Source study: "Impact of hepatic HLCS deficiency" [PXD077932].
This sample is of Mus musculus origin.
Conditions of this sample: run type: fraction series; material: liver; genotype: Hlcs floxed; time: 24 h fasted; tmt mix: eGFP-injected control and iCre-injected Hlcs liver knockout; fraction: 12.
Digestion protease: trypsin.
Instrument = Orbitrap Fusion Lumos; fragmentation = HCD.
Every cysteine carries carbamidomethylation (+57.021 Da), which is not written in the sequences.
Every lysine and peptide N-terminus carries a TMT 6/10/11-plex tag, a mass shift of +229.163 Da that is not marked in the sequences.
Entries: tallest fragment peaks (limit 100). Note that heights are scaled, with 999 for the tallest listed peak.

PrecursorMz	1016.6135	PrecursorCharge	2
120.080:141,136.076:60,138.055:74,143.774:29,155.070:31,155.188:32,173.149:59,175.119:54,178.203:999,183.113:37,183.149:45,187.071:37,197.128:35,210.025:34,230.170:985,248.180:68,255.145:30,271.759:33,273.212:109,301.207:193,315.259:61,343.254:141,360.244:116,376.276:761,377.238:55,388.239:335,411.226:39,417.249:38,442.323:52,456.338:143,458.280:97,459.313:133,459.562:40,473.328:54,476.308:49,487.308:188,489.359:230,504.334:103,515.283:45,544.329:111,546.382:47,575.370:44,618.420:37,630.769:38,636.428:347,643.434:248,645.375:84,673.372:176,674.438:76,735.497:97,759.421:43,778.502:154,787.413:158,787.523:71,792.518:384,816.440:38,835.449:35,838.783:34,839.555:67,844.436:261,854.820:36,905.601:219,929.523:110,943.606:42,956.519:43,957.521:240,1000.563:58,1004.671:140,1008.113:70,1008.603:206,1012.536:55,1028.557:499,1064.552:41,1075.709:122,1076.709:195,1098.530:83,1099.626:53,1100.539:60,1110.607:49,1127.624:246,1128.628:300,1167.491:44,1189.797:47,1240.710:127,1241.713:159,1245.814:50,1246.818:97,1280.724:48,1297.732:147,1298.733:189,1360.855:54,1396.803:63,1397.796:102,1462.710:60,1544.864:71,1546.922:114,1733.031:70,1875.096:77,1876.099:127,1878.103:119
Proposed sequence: ASVGENGLAVIGVFLK, 99%
PTMs: only the fixed ones
Theoretical neutral mass: 2031.2134 Da
Mass error: -0.5 ppm
Protein match: Carbonic anhydrase 5A, mitochondrial (Ca5a, P23589)
Position in protein: 164-179
Protein's organism: Mus musculus
Measured neutral mass: 2031.212 Da
Order not shown by the fragments: none
Annotation: 120.080 = Imm-F, 187.071 = int(GE), 230.170 = tag ion, 273.212 = a1, 301.207 = b1, 360.244 = a2, 376.276 = y1, 388.239 = b2, 417.249 = int(IGVF), 459.313 = a3, 487.308 = b3, 489.359 = y2, 544.329 = b4, 618.420 = y3-H2O, 636.428 = y3, 645.375 = a5, 673.372 = b5, 735.497 = y4, 759.421 = a6, 787.413 = b6, 792.518 = y5, 816.440 = a7, 844.436 = b7, 905.601 = y6, 929.523 = a8, 957.521 = b8, 1000.563 = a9, 1004.671 = y7, 1028.557 = b9, 1075.709 = y8, 1099.626 = a10, 1110.607 = b10-NH3, 1127.624 = b10, 1128.628 = b10 iso1, 1240.710 = b11, 1241.713 = b11 iso1, 1245.814 = y10, 1297.732 = b12, 1298.733 = b12 iso1, 1396.803 = b13, 1397.796 = b13 iso1